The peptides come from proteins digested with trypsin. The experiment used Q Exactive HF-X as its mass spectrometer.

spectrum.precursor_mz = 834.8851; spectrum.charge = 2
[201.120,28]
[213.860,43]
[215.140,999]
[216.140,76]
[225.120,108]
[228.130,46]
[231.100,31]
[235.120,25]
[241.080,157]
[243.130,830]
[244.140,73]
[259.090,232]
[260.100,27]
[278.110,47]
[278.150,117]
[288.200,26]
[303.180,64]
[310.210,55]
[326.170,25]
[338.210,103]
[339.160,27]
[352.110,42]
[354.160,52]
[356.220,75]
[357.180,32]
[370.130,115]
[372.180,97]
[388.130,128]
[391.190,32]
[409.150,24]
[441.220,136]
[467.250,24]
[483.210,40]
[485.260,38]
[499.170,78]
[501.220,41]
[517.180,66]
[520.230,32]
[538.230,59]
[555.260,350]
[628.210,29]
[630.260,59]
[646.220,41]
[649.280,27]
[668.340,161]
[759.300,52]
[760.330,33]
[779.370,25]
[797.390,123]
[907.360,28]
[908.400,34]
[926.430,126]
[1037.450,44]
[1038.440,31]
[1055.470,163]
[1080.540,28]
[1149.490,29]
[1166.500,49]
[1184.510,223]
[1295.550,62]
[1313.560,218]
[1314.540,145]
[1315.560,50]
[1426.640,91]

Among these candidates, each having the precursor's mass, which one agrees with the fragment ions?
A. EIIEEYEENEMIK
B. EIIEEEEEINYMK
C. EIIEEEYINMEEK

(B)

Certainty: 0.99
What each peak is:
* 215.140 = a2
* 225.120 = b2-H2O
* 241.080 = int. EE-H2O
* 243.130 = b2
* 259.090 = int. EE
* 278.150 = y2
* 338.210 = b3-H2O
* 356.220 = b3
* 441.220 = y3
* 467.250 = b4-H2O
* 485.260 = b4
* 501.220 = int. IEEE
* 517.180 = int. EEEE
* 538.230 = y4-NH3
* 555.260 = y4
* 668.340 = y5
* 779.370 = y6-H2O
* 797.390 = y6
* 926.430 = y7
* 1037.450 = y8-H2O
* 1038.440 = y8-NH3
* 1055.470 = y8
* 1166.500 = y9-H2O
* 1184.510 = y9
* 1295.550 = y10-H2O
* 1313.560 = y10
* 1426.640 = y11